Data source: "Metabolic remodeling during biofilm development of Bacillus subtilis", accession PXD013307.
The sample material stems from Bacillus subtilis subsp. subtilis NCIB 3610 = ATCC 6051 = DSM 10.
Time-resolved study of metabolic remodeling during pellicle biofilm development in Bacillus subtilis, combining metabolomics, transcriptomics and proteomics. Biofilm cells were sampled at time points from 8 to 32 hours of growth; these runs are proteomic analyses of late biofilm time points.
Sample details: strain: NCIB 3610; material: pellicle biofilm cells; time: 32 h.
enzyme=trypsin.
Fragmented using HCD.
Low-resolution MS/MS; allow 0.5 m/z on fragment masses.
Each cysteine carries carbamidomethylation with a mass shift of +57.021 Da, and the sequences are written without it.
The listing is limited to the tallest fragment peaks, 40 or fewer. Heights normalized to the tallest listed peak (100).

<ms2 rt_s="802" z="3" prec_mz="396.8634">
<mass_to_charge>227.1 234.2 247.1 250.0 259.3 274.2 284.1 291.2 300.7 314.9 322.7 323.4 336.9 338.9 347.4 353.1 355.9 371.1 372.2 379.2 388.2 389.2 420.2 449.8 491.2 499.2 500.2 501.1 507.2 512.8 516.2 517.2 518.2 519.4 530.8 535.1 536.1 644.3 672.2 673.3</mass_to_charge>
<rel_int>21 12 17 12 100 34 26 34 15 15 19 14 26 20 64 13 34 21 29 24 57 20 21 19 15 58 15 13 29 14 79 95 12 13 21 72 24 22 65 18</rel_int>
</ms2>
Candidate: RNTYHPEGSK
Chance of being right: 99%
Other possibilities: nothing close
Calculated monoisotopic mass: 1187.5683 Da
Error: +0.0 ppm
Intensity explained: 42%
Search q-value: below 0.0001
From protein: Uncharacterized protein YjcH (yjcH, O31630)
Residues: 85-94
Neutral mass: 1187.568 Da
Peak identities: 234.2 y2, 291.2 y3, 420.2 y4, 517.2 y5, 259.3 y5^2, 372.2 b3, 535.1 b4, 672.2 b5, 336.9 b5^2, 449.8 b7^2, 536.1 b4+i, 673.3 b5+i